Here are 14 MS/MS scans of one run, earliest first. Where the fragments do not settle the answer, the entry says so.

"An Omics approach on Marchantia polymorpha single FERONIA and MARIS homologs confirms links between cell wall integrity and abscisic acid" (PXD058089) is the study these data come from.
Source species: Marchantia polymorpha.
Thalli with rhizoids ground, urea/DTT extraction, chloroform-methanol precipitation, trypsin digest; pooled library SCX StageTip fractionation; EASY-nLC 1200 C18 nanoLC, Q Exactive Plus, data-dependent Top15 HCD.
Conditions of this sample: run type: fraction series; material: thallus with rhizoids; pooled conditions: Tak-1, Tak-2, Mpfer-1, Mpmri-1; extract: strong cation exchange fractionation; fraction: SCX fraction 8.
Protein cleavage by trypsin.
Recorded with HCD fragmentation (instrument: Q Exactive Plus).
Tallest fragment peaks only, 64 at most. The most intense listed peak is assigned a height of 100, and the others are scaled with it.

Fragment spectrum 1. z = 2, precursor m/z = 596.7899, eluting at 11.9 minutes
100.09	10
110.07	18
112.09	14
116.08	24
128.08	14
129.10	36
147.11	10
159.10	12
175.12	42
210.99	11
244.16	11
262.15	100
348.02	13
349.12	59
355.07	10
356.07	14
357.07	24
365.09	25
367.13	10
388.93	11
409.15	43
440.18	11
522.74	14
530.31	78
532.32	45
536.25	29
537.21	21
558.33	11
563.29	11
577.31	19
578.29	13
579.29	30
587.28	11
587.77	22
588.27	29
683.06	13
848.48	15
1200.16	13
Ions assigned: no assignments
Rank 1: not identified

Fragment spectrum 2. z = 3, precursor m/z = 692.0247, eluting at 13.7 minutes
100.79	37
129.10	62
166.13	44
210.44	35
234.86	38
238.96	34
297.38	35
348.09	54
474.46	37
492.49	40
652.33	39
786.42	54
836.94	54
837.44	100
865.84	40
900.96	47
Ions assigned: 786.42 [y15^2], 836.94 [y16^2], 900.96 [y18^2], 129.10 [y1-H2O], 837.44 [y16^2 M+1]
Rank 1: TGNGATAEVSKGEKPKENAGK isolated at M+1
Conf.: unlikely

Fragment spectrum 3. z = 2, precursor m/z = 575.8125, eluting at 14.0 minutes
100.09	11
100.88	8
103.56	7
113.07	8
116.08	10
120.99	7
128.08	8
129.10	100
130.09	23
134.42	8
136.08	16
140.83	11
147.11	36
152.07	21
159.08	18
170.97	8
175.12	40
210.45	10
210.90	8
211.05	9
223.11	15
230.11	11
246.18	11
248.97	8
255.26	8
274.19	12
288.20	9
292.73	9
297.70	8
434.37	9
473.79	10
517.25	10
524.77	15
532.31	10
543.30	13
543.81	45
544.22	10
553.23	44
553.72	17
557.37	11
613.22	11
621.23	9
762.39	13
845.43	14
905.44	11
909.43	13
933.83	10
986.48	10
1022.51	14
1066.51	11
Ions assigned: 147.11 [y1], 246.18 [y2], 762.39 [y8], 909.43 [y9], 1022.51 [y10], 905.44 [b9], 129.10 [y1-H2O], 130.09 [y1-NH3], 845.43 [y9-CH4SO], 986.48 [b10-H2O], 543.81 [precursor-CH4SO^2]
Rank 1: KLM(+15.99)EGSAATVK
Conf.: likely

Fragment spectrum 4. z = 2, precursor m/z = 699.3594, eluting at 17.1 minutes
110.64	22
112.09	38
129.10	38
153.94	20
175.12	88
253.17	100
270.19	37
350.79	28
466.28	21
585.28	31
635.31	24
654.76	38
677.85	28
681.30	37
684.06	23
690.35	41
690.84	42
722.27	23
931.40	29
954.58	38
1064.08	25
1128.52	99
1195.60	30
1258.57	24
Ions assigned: no assignments
Rank 1: no peptide assigned

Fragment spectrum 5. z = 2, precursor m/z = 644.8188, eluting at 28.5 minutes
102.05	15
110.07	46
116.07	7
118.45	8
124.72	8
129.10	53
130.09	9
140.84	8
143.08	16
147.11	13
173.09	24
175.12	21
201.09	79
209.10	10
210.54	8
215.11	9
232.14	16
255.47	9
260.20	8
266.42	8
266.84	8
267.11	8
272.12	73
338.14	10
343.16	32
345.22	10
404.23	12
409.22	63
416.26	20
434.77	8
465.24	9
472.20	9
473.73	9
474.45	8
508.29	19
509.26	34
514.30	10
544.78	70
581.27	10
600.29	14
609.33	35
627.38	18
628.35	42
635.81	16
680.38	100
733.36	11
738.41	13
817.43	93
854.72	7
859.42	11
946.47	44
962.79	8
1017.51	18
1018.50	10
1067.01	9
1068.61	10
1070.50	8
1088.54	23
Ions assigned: 175.12 [y1], 232.14 [y2], 345.22 [y3], 508.29 [y4], 609.33 [y5], 680.38 [y6], 817.43 [y7], 409.22 [y7^2], 946.47 [y8], 1017.51 [y9], 509.26 [y9^2], 1088.54 [y10], 544.78 [y10^2], 201.09 [b2], 272.12 [b3], 343.16 [b4], 472.20 [b5], 215.11 [y2-NH3], 600.29 [y11-H2O^2], 173.09 [a2], 635.81 [precursor-H2O^2], 143.08 [int. AA], 209.10 [int. HA], 267.11 [int. EH], 338.14 [int. AEH], 102.05 [E immonium], 110.07 [H immonium]
Rank 1: AEAAEHATYLGR
Conf.: probable

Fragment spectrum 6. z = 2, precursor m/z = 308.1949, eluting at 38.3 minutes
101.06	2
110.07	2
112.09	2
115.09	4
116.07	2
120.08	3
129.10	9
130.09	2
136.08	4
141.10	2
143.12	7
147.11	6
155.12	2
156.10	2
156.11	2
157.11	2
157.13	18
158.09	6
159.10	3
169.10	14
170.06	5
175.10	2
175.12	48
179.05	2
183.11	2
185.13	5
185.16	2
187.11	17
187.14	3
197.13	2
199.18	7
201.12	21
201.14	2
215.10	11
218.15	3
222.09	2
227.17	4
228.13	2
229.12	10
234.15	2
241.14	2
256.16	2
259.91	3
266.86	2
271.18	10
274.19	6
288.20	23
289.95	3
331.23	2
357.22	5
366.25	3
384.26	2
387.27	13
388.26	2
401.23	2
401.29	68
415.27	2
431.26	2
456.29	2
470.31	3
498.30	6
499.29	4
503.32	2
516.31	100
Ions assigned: 147.11 [y1], 218.15 [y2], 388.26 [y4], 516.31 [y6], 129.10 [y1-H2O], 130.09 [y1-NH3], 201.12 [y2-NH3], 499.29 [y6-NH3], 143.12 [a2]
Rank 1: VAGIGAK
Conf.: unlikely
Alternatives: VGAAIGK - unlikely

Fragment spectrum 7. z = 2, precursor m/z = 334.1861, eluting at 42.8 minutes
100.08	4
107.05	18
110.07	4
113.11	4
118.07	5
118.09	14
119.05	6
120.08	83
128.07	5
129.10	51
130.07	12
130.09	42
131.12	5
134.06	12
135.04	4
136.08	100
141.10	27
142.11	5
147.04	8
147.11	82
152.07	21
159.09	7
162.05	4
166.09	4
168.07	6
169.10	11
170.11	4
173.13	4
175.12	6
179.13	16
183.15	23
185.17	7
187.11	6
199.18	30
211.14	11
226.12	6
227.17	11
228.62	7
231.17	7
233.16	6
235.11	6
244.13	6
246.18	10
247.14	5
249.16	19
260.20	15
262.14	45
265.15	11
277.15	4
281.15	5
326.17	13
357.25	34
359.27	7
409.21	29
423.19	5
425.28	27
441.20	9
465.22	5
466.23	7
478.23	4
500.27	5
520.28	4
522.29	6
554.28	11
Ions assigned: no assignments
Rank 1: no peptide assigned

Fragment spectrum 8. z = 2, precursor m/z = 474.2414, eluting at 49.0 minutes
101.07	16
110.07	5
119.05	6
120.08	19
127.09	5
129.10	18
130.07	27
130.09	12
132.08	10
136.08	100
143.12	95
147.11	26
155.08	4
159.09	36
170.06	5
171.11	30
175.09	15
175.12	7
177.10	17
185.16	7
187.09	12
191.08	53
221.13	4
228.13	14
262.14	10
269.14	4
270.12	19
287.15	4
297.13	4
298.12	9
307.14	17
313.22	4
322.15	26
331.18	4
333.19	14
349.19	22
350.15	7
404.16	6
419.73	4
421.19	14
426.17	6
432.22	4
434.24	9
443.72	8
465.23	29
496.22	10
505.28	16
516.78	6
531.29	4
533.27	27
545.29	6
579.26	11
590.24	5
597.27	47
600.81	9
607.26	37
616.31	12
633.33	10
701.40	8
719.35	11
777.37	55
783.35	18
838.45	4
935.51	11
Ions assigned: 147.11 [y1], 307.14 [y2], 421.19 [y3], 607.26 [y4], 777.37 [y6], 171.11 [b2], 228.13 [b3], 129.10 [y1-H2O], 130.09 [y1-NH3], 404.16 [y3-NH3], 590.24 [y4-NH3], 143.12 [a2], 465.23 [precursor-H2O^2], 159.09 [W immonium]
Rank 1: AVGIWNC(+57.02)K
Conf.: probable

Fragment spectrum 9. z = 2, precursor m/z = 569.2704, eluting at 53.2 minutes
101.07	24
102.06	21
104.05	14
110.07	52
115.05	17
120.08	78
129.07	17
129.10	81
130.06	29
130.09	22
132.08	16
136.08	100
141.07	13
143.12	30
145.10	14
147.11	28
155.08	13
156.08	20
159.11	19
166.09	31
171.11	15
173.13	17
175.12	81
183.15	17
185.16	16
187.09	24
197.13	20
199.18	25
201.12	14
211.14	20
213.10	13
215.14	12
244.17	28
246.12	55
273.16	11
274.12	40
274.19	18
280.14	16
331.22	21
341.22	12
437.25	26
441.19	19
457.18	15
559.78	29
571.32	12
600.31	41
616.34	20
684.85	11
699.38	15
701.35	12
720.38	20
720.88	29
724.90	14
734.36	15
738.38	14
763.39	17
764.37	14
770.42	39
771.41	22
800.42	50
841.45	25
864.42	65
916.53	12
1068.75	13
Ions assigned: 175.12 [y1], 274.19 [y2], 616.34 [y5], 864.42 [y7], 274.12 [b2], 699.38 [y6-CH4SO], 800.42 [y7-CH4SO], 246.12 [a2], 104.05 [M immonium]
Rank 1: SWTM(+15.99)NDIVR
Conf.: likely

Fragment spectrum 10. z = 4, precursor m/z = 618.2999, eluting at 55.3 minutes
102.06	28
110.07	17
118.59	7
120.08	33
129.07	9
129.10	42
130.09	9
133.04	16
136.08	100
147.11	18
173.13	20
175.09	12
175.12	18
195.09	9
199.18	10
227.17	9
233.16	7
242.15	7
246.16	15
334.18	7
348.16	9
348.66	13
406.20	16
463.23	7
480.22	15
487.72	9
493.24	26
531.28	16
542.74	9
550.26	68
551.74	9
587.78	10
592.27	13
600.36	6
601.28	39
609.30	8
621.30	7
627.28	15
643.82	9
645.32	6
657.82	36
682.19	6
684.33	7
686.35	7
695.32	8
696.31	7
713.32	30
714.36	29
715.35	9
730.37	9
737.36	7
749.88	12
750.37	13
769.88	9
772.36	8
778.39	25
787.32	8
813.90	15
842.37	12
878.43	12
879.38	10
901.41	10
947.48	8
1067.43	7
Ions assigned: no assignments
Rank 1: none found

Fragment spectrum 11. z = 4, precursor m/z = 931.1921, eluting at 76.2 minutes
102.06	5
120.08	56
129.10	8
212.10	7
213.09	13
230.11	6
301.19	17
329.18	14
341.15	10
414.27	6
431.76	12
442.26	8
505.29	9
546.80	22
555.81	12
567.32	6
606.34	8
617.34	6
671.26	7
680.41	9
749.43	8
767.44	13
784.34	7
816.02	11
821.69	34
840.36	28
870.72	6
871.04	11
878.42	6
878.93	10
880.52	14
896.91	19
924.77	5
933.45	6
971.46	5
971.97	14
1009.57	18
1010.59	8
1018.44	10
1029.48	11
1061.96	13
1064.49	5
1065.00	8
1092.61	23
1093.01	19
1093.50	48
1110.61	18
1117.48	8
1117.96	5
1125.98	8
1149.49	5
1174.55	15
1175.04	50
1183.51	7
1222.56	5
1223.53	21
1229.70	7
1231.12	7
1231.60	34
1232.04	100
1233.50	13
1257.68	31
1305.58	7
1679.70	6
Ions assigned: no assignments
Rank 1: unassigned

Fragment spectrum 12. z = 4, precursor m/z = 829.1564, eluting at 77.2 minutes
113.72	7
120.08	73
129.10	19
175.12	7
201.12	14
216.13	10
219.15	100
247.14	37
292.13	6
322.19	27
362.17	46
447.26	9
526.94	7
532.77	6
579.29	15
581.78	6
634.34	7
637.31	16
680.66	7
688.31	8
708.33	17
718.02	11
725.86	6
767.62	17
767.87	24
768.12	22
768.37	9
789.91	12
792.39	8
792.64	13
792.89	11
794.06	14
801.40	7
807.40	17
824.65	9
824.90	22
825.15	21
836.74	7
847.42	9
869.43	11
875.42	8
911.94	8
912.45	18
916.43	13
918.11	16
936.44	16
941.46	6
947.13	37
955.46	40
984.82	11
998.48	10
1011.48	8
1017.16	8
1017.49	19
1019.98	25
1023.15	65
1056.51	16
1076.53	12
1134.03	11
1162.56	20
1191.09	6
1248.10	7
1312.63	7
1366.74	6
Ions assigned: no assignments
Rank 1: unidentified

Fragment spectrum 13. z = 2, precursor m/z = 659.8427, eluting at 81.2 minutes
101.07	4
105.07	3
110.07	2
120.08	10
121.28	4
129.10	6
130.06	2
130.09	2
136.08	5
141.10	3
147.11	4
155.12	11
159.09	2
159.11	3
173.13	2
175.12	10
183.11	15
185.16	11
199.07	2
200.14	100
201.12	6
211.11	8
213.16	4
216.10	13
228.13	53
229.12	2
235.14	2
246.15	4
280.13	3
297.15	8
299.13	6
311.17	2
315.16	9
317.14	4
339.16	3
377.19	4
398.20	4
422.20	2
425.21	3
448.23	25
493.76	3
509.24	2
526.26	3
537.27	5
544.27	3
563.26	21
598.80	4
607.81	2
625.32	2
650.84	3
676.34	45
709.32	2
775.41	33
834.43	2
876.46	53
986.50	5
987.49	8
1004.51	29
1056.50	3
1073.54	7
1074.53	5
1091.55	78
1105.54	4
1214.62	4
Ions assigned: no assignments
Rank 1: no peptide assigned

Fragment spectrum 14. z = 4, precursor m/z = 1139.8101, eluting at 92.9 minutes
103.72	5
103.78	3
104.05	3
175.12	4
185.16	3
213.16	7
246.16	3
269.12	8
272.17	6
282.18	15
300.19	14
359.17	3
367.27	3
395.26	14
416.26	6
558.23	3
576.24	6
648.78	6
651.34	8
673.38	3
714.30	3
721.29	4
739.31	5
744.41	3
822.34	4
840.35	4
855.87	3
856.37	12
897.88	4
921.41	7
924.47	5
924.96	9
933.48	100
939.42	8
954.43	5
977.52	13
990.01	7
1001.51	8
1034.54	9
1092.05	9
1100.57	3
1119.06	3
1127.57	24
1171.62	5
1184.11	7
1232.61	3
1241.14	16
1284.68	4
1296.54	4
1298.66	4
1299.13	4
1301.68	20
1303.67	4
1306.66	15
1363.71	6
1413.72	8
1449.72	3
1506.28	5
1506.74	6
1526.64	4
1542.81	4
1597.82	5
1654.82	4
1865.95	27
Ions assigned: no assignments
Rank 1: none found